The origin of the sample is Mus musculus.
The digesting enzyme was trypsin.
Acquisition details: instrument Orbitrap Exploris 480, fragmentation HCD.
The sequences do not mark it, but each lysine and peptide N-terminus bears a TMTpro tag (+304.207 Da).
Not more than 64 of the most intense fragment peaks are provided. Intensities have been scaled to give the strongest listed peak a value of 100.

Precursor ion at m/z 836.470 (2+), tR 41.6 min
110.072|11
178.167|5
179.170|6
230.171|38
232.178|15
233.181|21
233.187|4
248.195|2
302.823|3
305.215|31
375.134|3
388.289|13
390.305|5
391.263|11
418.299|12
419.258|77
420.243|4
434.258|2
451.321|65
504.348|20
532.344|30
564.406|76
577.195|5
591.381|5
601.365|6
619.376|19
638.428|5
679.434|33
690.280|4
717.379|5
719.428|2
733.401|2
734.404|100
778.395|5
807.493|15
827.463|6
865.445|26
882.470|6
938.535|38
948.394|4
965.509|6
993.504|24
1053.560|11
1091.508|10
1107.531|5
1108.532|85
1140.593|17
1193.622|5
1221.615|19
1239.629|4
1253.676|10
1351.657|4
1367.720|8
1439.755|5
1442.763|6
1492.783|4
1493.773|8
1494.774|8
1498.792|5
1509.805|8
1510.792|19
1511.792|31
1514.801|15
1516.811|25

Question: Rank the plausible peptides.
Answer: NLSDMQDLK (0.99)

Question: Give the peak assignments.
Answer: 734.404: b(4), 1108.532: b(7), 419.258: b(1), 564.406: y(2), 451.321: y(1), 938.535: y(5), 679.434: y(3), 305.215: cleaved tag, 532.344: b(2), 865.445: b(5), 993.504: b(6), 504.348: a(2), 1221.615: b(8), 619.376: b(3), 1140.593: y(7), 807.493: y(4), 391.263: a(1), 1053.560: y(6), 1253.676: y(8), 1091.508: b(7)-NH3, 601.365: b(3)-H2O, 827.463: p-H2O++, 965.509: a(6), 591.381: a(3), 1193.622: a(8), 717.379: b(4)-NH3, 375.134: DMQ internal

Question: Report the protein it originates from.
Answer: ATP-binding cassette sub-family A member 6 (Abca6, Q8K441), residues 544 to 552.

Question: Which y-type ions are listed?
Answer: y1, y2, y3, y4, y5, y6, y7 and y8.